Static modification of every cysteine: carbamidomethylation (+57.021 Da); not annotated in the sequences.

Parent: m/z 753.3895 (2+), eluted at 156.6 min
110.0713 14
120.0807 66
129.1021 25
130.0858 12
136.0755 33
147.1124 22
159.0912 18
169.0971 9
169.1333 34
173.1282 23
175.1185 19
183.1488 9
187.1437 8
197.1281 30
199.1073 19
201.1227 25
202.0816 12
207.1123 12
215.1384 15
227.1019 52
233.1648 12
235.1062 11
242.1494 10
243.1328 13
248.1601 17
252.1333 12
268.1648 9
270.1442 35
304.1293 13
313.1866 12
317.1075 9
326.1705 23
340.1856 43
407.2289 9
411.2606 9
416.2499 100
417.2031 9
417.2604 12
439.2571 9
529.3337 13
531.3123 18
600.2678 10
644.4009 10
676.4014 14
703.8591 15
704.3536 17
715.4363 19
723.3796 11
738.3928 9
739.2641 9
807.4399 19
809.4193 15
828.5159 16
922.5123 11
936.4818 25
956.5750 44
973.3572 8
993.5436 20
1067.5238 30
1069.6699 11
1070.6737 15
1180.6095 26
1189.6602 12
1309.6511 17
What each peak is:
y_1 +K: 147.1124
y_2 +T: 248.1601
y_4 +PA: 416.2499
y_5 +L: 529.3337
y_6 +F: 676.4014
y_7 +M: 807.4399
y_8 +E: 936.4818
y_9 +M: 1067.5238
y_10 +L: 1180.6095
y_11 +E: 1309.6511
y_12^2+ +P: 703.8591
b_2 +VP: 197.1281
b_3 +E: 326.1705
b_4 +L: 439.2571
y_1-H2O: 129.1021
y_1-NH3: 130.0858
a_2: 169.1333
a_4: 411.2606
int PAT-H2O: 252.1333
int PAT: 270.1442
int PEL: 340.1856
int PELME: 600.2678
immonium F: 120.0807
Hits:
1) VPELMEMFLPATK 0.99
Elemental formula: C69H112N14O19S2
Mass error: -1.7 ppm
Cleavages seen: 11 of 12
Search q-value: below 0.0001
From protein: AP-1 complex subunit gamma-1 (Ap1g1, P22892)
Residues: 168-180
Taxon: Mus musculus
Another precursor seems to contribute: LSSFIGAIAIGDLVK (2+), giving b_2 201.1227, y_5 531.3123, y_6 644.4009, y_7 715.4363, y_8 828.5159, y_10 956.5750

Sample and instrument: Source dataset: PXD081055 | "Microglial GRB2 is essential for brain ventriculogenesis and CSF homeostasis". The analysed material came from Mus musculus. Recorded for this sample: material: whole brain; genotype: wild type (Grb2 fl/fl control). Digestion enzyme: trypsin. The instrument in this experiment was Q Exactive Plus; ions were fragmented by HCD.